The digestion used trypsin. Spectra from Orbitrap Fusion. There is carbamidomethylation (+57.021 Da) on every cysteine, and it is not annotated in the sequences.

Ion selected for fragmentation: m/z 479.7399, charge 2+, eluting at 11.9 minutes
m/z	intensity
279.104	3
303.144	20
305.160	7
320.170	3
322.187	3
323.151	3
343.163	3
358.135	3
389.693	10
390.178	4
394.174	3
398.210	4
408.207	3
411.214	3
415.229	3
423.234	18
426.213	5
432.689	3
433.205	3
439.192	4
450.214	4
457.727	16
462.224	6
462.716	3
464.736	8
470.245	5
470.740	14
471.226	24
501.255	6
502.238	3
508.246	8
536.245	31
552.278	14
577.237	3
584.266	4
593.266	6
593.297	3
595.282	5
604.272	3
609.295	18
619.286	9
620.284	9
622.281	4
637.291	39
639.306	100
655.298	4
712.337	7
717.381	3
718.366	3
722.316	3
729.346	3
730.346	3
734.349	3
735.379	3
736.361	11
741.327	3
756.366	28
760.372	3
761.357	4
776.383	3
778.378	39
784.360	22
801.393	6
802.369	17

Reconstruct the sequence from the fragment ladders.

Given a precursor m/z of 479.7399 and a charge of 2+, the neutral mass equals 957.465 Da.

Stepping through the y ions from the C-terminus, beginning from water plus a proton (19.018):
y2 322.187: +303.169 = a gap that could be F + R
y3 423.234: +101.047 = T
y4 552.278: +129.044 = E
y5 639.306: +87.028 = S
Remainder from the last y ion to MH+: 319.17 = a gap that could be R + Y

b ladder from the N-terminus, baseline proton = 1.007:
b2 320.170: +319.163 = a gap that could be R + Y
b4 536.245: +216.075 = a gap that could be D + T, or E + S
b5 637.291: +101.046 = T
b6 784.360: +147.069 = F
Delta mass, final b ion to full peptide (MH+ minus water): 156.10 = R

The steps fix [319.163]SETFR, where a mass stands for residues that they leave open.

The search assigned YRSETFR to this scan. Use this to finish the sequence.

Gap 319.163 -> YR (319.164)
The whole peptide comes to 957.467 Da, against 957.465 measured.

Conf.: almost certain
Identified fragments: b_2-NH3 303.144 | y_2-NH3 305.160 | b_2 320.170 | y_2 322.187 | y_6-NH3++ 389.693 | b_3-NH3 390.178 | y_6++ 398.210 | y_3 423.234 | parent-H2O++ 470.740 | parent-NH3++ 471.226 | b_4 536.245 | y_4 552.278 | a_5 609.295 | b_5-H2O 619.286 | y_5-NH3 622.281 | b_5 637.291 | y_5 639.306 | a_6 756.366 | y_6-NH3 778.378 | b_6 784.360